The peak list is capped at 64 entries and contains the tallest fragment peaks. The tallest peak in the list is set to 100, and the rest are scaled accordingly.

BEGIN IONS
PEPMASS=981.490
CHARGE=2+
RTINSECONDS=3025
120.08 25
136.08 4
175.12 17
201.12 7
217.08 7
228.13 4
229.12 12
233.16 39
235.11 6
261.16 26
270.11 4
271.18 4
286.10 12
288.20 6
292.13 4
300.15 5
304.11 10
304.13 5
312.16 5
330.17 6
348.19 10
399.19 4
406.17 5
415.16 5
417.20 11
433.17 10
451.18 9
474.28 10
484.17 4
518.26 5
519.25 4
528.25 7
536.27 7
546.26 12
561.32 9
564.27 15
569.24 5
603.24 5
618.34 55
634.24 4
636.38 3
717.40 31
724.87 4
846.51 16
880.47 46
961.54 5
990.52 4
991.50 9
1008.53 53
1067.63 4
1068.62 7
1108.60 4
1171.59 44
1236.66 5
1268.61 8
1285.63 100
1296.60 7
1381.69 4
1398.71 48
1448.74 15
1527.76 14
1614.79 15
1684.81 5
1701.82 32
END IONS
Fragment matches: 175.12 y1 +R, 288.20 y2 +L, 474.28 y3 +W, 561.32 y4 +S, 618.34 y5 +G, 717.40 y6 +V, 880.47 y7 +Y, 1008.53 y8 +Q, 1171.59 y9 +Y, 1285.63 y10 +N, 1398.71 y11 +I, 1527.76 y12 +E, 1614.79 y13 +S, 1701.82 y14 +S, 261.16 b2 +IF, 348.19 b3 +S, 564.27 b5 +SE, 271.18 y2-NH3, 990.52 y8-H2O, 991.50 y8-NH3, 1268.61 y10-NH3, 1381.69 y11-NH3, 1684.81 y14-NH3, 546.26 b5-H2O, 233.16 a2, 536.27 a5, 217.08 internal-SE, 228.13 internal-IN, 235.11 internal-FS, 286.10 internal-SSE-H2O, 292.13 internal-YQ, 304.11 internal-SSE, 312.16 internal-SEI-H2O, 330.17 internal-SEI, 406.17 internal-NYQ, 417.20 internal-SSEI, 451.18 internal-FSSE, 569.24 internal-NYQY, 120.08 imm F, 136.08 imm Y
Sequence: IFSSEINYQYVGSWLR
Reliability: 99%
Could also be: none in contention
Mods: none | Chemical formula: C92H132N22O26 | Monoisotopic mass: 1960.9683 Da | Bonds covered: 14 of 15 | Neutral mass: 1960.965 Da | Order not shown by the fragments: I1-F2
Likely interfering peptide: VEATDPDGAFDPIFSAAIK [z=2] - 229.12 b2, 300.15 b3, 846.51 y8, 961.54 y9, 1108.60 y10, 1236.66 y12, 1448.74 y14

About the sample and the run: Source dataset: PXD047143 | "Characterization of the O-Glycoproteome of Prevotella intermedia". Biological source: Prevotella intermedia ATCC 25611 = DSM 20706. Sample conditions: strain: ATCC 25611. The sample was digested using trypsin. Note that the instrument was Orbitrap Fusion Lumos.